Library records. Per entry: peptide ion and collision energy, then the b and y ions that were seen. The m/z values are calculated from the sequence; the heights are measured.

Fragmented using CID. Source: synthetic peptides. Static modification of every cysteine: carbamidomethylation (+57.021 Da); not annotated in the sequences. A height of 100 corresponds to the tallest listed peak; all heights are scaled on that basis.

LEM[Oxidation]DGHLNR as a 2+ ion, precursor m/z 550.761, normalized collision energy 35
(175.119,5) y1+
(243.134,14) b2+
(289.162,23) y2+
(298.667,3) y5++
(350.142,1) b6++
(356.180,1) y6++
(390.169,6) b3+
(402.246,28) y3+
(406.684,1) b7++
(429.698,100) y7++
(463.705,1) b8++
(494.219,30) y8++
(505.196,16) b4+
(539.305,16) y4+
(562.218,1) b5+
(596.326,38) y5+
(699.277,17) b6+
(711.353,37) y6+
(812.361,19) b7+
(858.389,38) y7+
(926.404,9) b8+
(987.431,2) y8+

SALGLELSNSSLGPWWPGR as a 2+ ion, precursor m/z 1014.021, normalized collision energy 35
(329.182,59) b4+
(329.193,59) y3+
(442.266,2) b5+
(515.273,40) y4+
(528.275,1) y9++
(571.309,3) b6+
(571.791,3) y10++
(628.812,1) y11++
(672.328,1) y12++
(684.393,8) b7+
(701.352,2) y5+
(728.870,1) y13++
(771.425,6) b8+
(793.392,1) y14++
(798.405,60) y6+
(849.934,3) y15++
(855.426,100) y7+
(878.444,2) y16++
(885.468,6) b9+
(934.986,6) y17++
(968.510,20) y8+
(970.505,2) y18++
(972.500,18) b10+
(1055.542,22) y9+
(1059.532,6) b11+
(1142.574,14) y10+
(1172.616,29) b12+
(1229.637,28) b13+
(1256.617,15) y11+
(1326.690,3) b14+
(1343.649,19) y12+
(1456.733,9) y13+
(1512.769,30) b15+
(1585.776,4) y14+
(1698.849,98) b16+
(1698.860,98) y15+
(1795.901,1) b17+
(1852.923,1) b18+

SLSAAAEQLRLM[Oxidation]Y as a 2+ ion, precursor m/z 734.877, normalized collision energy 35
(288.155,1) b3+
(329.117,18) y2+
(359.193,1) b4+
(420.226,1) y6++
(430.230,6) b5+
(442.201,32) y3+
(501.267,5) b6+
(514.280,8) b10++
(520.266,1) y8++
(555.784,2) y9++
(570.822,14) b11++
(591.303,3) y10++
(598.302,80) y4+
(630.309,11) b7+
(644.340,100) b12++
(691.361,1) y12++
(711.386,37) y5+
(758.368,11) b8+
(839.444,23) y6+
(871.452,33) b9+
(968.487,30) y7+
(1027.553,75) b10+
(1039.524,29) y8+
(1110.561,12) y9+
(1140.637,48) b11+
(1181.598,3) y10+
(1268.630,4) y11+
(1287.673,1) b12+

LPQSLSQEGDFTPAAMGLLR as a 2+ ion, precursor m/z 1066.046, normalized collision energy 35
(339.203,2) b3+
(401.287,4) y3+
(426.235,5) b4+
(458.309,13) y4+
(539.319,6) b5+
(589.349,13) y5+
(596.313,3) y11++
(626.351,4) b6+
(660.386,12) y6+
(689.345,1) y13++
(731.423,3) y7+
(753.375,2) y14++
(754.409,8) b7+
(828.476,100) y8+
(853.433,2) y16++
(883.452,20) b8+
(896.949,3) y17++
(929.524,37) y9+
(940.473,8) b9+
(960.978,6) y18++
(1009.504,24) y19++
(1055.500,15) b10+
(1076.592,39) y10+
(1191.619,14) y11+
(1202.569,12) b11+
(1248.641,51) y12+
(1303.616,21) b12+
(1377.683,28) y13+
(1400.669,2) b13+
(1471.706,7) b14+
(1505.742,16) y14+
(1542.743,3) b15+
(1592.774,35) y15+
(1673.784,3) b16+
(1705.858,6) y16+
(1730.805,1) b17+
(1792.890,6) y17+
(1843.890,2) b18+
(1920.948,2) y18+
(1956.974,6) b19+

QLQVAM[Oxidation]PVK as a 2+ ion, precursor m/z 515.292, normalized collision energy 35
(147.113,3) y1+
(242.150,11) b2+
(246.181,1) y2+
(281.157,1) y5++
(330.691,1) y6++
(343.234,41) y3+
(370.208,7) b3+
(394.720,19) y7++
(451.262,5) y8++
(469.277,7) b4+
(490.269,38) y4+
(540.314,3) b5+
(561.307,100) y5+
(660.375,49) y6+
(687.349,6) b6+
(784.402,1) b7+
(788.433,37) y7+
(883.471,12) b8+
(901.518,1) y8+

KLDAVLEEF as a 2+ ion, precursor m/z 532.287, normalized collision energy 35
(166.086,24) y1+
(242.186,3) b2+
(295.129,22) y2+
(320.705,1) b6++
(357.213,7) b3+
(385.226,4) b7++
(424.171,21) y3+
(428.250,8) b4+
(449.748,19) b8++
(527.319,17) b5+
(537.255,2) y4+
(636.324,7) y5+
(640.403,48) b6+
(707.361,3) y6+
(769.445,68) b7+
(822.388,4) y7+
(898.488,100) b8+
(935.472,1) y8+

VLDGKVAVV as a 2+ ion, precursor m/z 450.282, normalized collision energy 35
(213.160,31) b2+
(217.155,3) y2+
(257.155,1) b5++
(258.181,1) y5++
(286.692,1) y6++
(288.192,1) y3+
(328.187,6) b3+
(342.208,1) b7++
(344.205,1) y7++
(385.208,1) b4+
(387.260,1) y4+
(391.742,19) b8++
(400.747,3) y8++
(513.303,2) b5+
(515.355,1) y5+
(572.377,9) y6+
(612.372,2) b6+
(683.409,9) b7+
(687.404,100) y7+
(782.477,33) b8+
(800.488,4) y8+

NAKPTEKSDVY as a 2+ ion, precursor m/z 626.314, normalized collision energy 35
(182.081,11) y1+
(186.087,7) b2+
(281.150,14) y2+
(306.155,1) y5++
(314.182,26) b3+
(321.166,1) b6++
(385.214,7) b7++
(396.177,2) y3+
(411.235,37) b4+
(421.201,22) y7++
(428.730,7) b8++
(469.727,9) y8++
(483.209,6) y4+
(512.283,9) b5+
(611.304,14) y5+
(641.325,24) b6+
(740.346,14) y6+
(769.420,17) b7+
(841.394,5) y7+
(856.452,4) b8+
(938.447,100) y8+
(971.479,12) b9+
(1066.542,3) y9+
(1070.548,3) b10+
(1137.579,1) y10+

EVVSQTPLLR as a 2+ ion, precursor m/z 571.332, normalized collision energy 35
(175.119,6) y1+
(229.118,17) b2+
(288.203,7) y2+
(300.197,1) y5++
(328.187,13) b3+
(364.227,4) y6++
(401.287,3) y3+
(407.743,16) y7++
(415.219,4) b4+
(457.277,41) y8++
(498.340,100) y4+
(543.277,13) b5+
(599.388,94) y5+
(644.325,15) b6+
(727.446,28) y6+
(741.378,1) b7+
(814.478,78) y7+
(854.462,1) b8+
(913.547,38) y8+
(967.546,7) b9+

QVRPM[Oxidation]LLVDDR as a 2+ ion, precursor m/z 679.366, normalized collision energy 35
(228.134,1) b2+
(290.146,88) y2+
(309.166,1) y5++
(314.665,1) b5++
(371.207,1) b6++
(384.235,4) b3+
(405.173,3) y3+
(427.749,1) b7++
(439.226,1) y7++
(477.284,1) b8++
(481.288,1) b4+
(487.752,4) y8++
(504.241,2) y4+
(565.803,1) y9++
(592.311,2) b10++
(615.337,6) y10++
(617.325,4) y5+
(628.324,3) b5+
(730.409,1) y6+
(741.408,1) b6+
(854.492,3) b7+
(877.445,1) y7+
(953.560,4) b8+
(974.498,5) y8+
(1068.587,100) b9+
(1130.599,1) y9+
(1183.614,20) b10+
(1229.667,1) y10+

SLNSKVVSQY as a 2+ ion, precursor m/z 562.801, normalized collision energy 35
(182.081,8) y1+
(201.123,8) b2+
(310.140,7) y2+
(315.166,3) b3+
(315.184,3) b6++
(362.205,1) y6++
(364.719,1) b7++
(397.172,54) y3+
(402.198,4) b4+
(405.721,1) y7++
(408.235,1) b8++
(472.264,26) b9++
(496.240,10) y4+
(519.285,1) y9++
(530.293,11) b5+
(595.309,12) y5+
(629.362,14) b6+
(723.404,5) y6+
(728.430,100) b7+
(810.436,10) y7+
(815.462,14) b8+
(924.479,35) y8+
(943.521,27) b9+